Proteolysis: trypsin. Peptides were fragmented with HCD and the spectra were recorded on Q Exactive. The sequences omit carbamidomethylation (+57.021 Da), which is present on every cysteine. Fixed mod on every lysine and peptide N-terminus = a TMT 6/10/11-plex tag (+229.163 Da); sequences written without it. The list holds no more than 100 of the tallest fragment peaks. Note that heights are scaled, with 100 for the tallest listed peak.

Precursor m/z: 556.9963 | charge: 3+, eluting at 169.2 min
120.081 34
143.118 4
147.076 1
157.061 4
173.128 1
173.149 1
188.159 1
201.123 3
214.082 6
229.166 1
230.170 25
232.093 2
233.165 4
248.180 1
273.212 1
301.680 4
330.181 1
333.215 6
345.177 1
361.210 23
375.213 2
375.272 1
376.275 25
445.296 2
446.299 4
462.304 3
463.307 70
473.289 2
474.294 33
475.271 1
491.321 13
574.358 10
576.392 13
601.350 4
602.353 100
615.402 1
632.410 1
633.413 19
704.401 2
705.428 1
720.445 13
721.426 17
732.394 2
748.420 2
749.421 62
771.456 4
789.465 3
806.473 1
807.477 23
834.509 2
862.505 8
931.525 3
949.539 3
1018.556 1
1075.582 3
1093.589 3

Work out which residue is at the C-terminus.
That is lysine (K).

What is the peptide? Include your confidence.
MLQFISSGLSK (confidence 99%)

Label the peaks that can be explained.
120.081 (imm F), 173.128 (int IS-CO), 201.123 (int IS), 214.082 (int SSG-H2O), 230.170 (intact tag), 232.093 (int SSG), 333.215 (a1), 345.177 (int ISSG), 361.210 (b1), 376.275 (y1), 445.296 (y2-H2O), 446.299 (a2), 463.307 (y2), 474.294 (b2), 574.358 (a3), 576.392 (y3), 602.353 (b3), 615.402 (y4-H2O), 633.413 (y4), 720.445 (y5), 721.426 (a4), 732.394 (b4-NH3), 749.421 (b4), 789.465 (y6-H2O), 807.477 (y6), 834.509 (a5), 862.505 (b5), 931.525 (b6-H2O), 949.539 (b6), 1018.556 (b7-H2O), 1075.582 (b8-H2O), 1093.589 (b8)

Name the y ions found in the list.
y1, y2, y3, y4, y5 and y6.

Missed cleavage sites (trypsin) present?
It has none.

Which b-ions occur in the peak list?
b1, b2, b3, b4, b5, b6 and b8.

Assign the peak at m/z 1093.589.
The ion observed at m/z 1093.589 is b8. It represents the first 8 residues (MLQFISSG), charge 1+.